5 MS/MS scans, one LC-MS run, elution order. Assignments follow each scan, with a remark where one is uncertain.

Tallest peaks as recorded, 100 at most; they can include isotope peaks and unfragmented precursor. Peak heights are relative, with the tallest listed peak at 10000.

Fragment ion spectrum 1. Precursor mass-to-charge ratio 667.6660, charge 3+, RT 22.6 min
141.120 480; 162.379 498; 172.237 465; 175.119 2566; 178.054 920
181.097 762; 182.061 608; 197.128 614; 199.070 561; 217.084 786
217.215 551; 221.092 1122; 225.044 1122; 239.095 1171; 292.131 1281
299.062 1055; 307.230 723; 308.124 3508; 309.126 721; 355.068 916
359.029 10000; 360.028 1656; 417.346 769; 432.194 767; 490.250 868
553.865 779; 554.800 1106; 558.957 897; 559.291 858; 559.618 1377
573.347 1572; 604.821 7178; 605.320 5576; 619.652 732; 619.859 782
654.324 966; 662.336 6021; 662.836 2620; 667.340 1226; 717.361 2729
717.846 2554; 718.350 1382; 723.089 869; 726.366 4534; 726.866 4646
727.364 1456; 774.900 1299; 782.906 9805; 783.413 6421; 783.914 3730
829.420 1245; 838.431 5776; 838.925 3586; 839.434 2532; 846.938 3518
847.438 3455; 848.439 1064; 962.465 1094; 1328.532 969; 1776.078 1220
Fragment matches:
175.119: y1
573.347: y4
490.250: y8^2
604.821: y10^2
662.336: y11^2
726.366: y12^2
782.906: y13^2
846.938: y14^2
308.124: b3
962.465: y8-NH3
717.361: y12-H2O^2
717.846: y12-NH3^2
838.431: y14-NH3^2
199.070: internal-DT-H2O
217.084: internal-DT
221.092: internal-GY
292.131: internal-YQ
309.126: b3+i
605.320: y10^2+i
662.836: y11^2+i
718.350: y12-NH3^2+i
726.866: y12^2+i
727.364: y12^2+2i
783.413: y13^2+i
783.914: y13^2+2i
847.438: y14^2+i
What it could be:
* SGYQLQDTKAYGDRIER with an M+1 precursor: 0.99
Theoretical neutral mass: 1998.9759 Da

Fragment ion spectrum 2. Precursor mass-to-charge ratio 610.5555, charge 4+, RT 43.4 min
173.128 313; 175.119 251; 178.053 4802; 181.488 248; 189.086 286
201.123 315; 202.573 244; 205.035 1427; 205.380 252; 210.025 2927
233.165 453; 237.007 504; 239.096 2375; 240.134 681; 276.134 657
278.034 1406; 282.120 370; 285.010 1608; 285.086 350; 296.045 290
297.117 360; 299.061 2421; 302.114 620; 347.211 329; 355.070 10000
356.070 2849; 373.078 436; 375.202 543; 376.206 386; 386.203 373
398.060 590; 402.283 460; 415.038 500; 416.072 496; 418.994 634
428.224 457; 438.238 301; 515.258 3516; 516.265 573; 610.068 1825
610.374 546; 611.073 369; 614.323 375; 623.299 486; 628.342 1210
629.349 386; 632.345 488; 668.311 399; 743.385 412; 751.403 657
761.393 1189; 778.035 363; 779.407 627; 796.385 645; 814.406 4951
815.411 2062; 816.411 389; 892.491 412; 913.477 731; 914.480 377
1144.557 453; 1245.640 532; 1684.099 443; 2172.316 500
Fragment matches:
428.224: y4
515.258: y5
628.342: y6
814.406: y8
913.477: y9
1144.557: y12
623.299: y13^2
632.345: b6
779.407: b7
892.491: b8
796.385: y8-H2O
240.134: b2-H2O
614.323: b6-H2O
761.393: b7-H2O
438.238: b8-NH3^2
276.134: internal-FGA
282.120: internal-SGH
375.202: internal-FGAV
516.265: y5+i
629.349: y6+i
815.411: y8+i
816.411: y8+2i
914.480: y9+i
What it could be:
* EKFGAVFLWDTGSSVGEISGHSK with an M+1 precursor: 0.90
Theoretical neutral mass: 2437.1914 Da

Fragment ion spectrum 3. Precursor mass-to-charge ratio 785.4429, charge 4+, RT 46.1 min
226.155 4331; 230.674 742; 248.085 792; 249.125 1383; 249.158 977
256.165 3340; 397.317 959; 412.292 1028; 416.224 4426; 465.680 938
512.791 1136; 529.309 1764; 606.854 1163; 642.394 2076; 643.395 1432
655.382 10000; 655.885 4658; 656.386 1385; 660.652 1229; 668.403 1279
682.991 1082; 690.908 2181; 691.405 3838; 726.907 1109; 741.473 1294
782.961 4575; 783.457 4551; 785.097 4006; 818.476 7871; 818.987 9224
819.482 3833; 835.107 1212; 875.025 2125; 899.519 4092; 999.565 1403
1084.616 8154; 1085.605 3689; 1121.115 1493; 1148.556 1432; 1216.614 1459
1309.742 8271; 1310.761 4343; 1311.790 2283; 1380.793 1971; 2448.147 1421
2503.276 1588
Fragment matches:
416.224: y4
529.309: y5
642.394: y6
741.473: y7
899.519: y9
1084.616: y11
606.854: y12^2
1309.742: y13
655.382: y13^2
1380.793: y14
690.908: y14^2
782.961: y16^2
818.476: y17^2
875.025: y18^2
668.403: b7
999.565: b10
226.155: internal-PK
249.125: internal-TF
256.165: internal-ALA
643.395: y6+i
655.885: y13^2+i
656.386: y13^2+2i
691.405: y14^2+i
783.457: y16^2+i
What it could be:
* ILKAGGQVMTFDQLALAAPKGQGTVLLSGPR with an M+1 precursor: 0.85
* another sequence or form: 0.15
Theoretical neutral mass: 3136.7431 Da

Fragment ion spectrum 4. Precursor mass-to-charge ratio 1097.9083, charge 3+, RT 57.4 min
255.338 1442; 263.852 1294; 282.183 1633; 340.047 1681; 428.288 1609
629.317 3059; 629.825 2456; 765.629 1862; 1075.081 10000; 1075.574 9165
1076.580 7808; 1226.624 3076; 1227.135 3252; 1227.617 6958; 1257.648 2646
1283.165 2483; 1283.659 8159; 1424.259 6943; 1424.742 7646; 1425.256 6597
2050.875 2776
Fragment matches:
1257.648: y11
629.317: y11^2
1075.081: y19^2
1226.624: y22^2
1283.165: y23^2
282.183: internal-PAL
629.825: y11^2+i
1075.574: y19^2+i
1227.135: y22^2+i
1283.659: y23^2+i
What it could be:
* TVGDAPALLSSEPEPIQTLIPLSMPDANTRR with an M+2 precursor: 0.60
* another sequence or form: 0.40

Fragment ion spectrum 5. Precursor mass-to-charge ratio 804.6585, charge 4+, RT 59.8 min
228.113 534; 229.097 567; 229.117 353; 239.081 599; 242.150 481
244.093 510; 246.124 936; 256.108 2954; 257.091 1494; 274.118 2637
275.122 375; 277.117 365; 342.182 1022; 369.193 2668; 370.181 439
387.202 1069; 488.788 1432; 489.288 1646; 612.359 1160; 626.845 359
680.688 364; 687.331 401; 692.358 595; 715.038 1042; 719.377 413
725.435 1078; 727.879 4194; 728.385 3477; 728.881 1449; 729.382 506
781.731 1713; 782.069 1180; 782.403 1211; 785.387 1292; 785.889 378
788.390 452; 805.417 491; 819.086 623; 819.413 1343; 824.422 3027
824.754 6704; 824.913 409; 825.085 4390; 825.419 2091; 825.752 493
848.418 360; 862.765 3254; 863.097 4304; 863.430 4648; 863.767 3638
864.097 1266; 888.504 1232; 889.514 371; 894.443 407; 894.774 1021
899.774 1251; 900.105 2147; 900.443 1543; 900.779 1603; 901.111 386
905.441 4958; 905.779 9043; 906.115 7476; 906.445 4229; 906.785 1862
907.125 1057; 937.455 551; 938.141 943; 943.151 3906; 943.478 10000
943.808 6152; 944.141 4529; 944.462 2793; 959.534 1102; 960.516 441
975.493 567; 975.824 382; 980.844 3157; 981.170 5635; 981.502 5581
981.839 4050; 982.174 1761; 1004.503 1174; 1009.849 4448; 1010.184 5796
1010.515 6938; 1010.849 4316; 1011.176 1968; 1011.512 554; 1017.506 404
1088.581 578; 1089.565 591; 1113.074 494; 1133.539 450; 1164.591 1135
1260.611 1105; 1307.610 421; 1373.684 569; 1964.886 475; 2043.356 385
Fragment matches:
488.788: y8^2
626.845: y10^2
692.358: y11^2
727.879: y12^2
785.387: y13^2
680.688: y17^3
781.731: y20^3
824.422: y21^3
862.765: y22^3
905.441: y23^3
943.151: y24^3
980.844: y25^3
1009.849: y26^3
274.118: b2
387.202: b3
612.359: y5-NH3
725.435: y6-NH3
888.504: y7-NH3
959.534: y8-NH3
1088.581: y9-NH3
719.377: y12-NH3^2
1113.074: y19-NH3^2
256.108: b2-H2O
369.193: b3-H2O
246.124: a2
229.117: internal-ID
242.150: internal-LQ
244.093: internal-QD
277.117: internal-FE
275.122: b2+i
489.288: y8^2+i
728.385: y12^2+i
728.881: y12^2+2i
729.382: y12^2+3i
782.069: y20^3+i
782.403: y20^3+2i
785.889: y13^2+i
824.754: y21^3+i
825.085: y21^3+2i
825.419: y21^3+3i
863.097: y22^3+i
863.430: y22^3+2i
863.767: y22^3+3i
889.514: y7-NH3+i
905.779: y23^3+i
906.115: y23^3+2i
906.445: y23^3+3i
943.478: y24^3+i
943.808: y24^3+2i
944.141: y24^3+3i
981.170: y25^3+i
981.502: y25^3+2i
981.839: y25^3+3i
1010.184: y26^3+i
1010.515: y26^3+2i
1010.849: y26^3+3i
What it could be:
* WSLLQDQTTTRSNIDAMFEAYIANLRR with an M+2 precursor: 0.95
Theoretical neutral mass: 3212.6037 Da

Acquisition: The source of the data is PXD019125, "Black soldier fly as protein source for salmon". The biological source of the sample is Salmo salar. The study tested how diets with graded levels of black soldier fly larvae meal or paste, replacing part of the protein of a fishmeal and plant protein control diet, affect gut health, immune response and the skin mucus proteome of pre-smolt Atlantic salmon. Seven diets (two controls, three larvae meal levels, two larvae paste levels) were fed to triplicate tanks for seven weeks, and skin mucus from three fish per diet was analysed by label-free proteomics. Sample conditions: material: skin mucus; time: 7 weeks of feeding. For digestion, trypsin was used. Which instrument and fragmentation? Q Exactive and HCD.